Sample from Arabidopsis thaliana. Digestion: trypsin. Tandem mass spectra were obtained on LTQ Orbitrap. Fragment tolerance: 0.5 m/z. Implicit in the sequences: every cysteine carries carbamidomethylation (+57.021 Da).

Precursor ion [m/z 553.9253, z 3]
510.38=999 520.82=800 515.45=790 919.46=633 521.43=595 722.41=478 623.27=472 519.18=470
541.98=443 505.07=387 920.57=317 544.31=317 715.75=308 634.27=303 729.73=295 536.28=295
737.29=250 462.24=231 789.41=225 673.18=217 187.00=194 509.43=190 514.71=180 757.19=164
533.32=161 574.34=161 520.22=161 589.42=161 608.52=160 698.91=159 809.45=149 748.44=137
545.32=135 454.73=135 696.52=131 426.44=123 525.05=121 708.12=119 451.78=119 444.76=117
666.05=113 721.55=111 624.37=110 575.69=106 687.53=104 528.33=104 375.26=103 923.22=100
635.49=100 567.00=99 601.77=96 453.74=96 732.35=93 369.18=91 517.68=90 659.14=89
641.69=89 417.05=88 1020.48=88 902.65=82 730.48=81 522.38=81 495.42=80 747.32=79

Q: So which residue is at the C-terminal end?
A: It is lysine (K).

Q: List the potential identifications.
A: LHEDLENGEIS(+79.97)PVK (99%)

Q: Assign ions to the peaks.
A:
369.18 b6^2+
426.44 b7^2+
454.73 b8^2+
462.24 y8^2+
519.18 b9^2+
521.43 precursor-H3PO4^3+
575.69 b10^2+
623.27 y5
624.37 y5 isotope
659.14 b11^2+ or b12-H3PO4^2+
698.91 b12-H2O^2+
708.12 b12^2+ or b13-H3PO4^2+
737.29 b6
748.44 b13-H2O^2+
757.19 b13^2+
809.45 y7
923.22 y8

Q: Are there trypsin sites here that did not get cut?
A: No missed sites.

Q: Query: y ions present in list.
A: y5, y7 and y8.